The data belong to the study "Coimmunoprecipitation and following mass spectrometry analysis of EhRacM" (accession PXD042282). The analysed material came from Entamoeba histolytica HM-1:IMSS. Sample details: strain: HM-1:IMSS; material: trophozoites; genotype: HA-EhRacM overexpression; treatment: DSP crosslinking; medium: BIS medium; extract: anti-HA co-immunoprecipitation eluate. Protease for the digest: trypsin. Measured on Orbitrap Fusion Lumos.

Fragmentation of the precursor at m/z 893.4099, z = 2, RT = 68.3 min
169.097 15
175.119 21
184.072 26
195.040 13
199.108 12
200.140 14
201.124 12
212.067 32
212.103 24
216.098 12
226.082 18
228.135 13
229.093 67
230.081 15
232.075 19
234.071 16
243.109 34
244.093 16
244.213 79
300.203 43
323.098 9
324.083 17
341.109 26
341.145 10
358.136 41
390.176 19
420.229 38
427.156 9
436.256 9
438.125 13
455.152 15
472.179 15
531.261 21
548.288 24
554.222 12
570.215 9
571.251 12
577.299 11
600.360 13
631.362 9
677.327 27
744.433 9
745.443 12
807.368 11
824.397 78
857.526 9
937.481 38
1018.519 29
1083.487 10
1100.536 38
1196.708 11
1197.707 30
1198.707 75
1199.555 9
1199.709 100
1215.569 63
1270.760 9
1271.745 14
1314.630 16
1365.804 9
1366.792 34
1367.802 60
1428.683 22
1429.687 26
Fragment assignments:
* 420.23 = y3
* 548.29 = y4
* 677.33 = y5
* 824.40 = y6
* 937.48 = y7
* 1100.54 = y8
* 1215.57 = y9
* 1314.63 = y10
* 1428.68 = y11
* 229.09 = b2
* 358.14 = b3
* 472.18 = b4
* 571.25 = b5
* 531.26 = y4-NH3
* 807.37 = y6-NH3
* 212.07 = b2-NH3
* 341.11 = b3-NH3
* 455.15 = b4-NH3
* 554.22 = b5-NH3
* 1429.69 = y11 iso1
Shortlist: {"NNENVDYIFEQC[Carbamidomethyl]IK": "high"}
Modifications: carbamidomethylation on C12
Formula: C77H116N20O27S
Share of listed intensity explained: 40%
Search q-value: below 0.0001
Source protein: small monomeric GTPase (EHI_126310, C4LW15)
Protein's organism: Entamoeba histolytica
Stretches of unproven order: C12-K14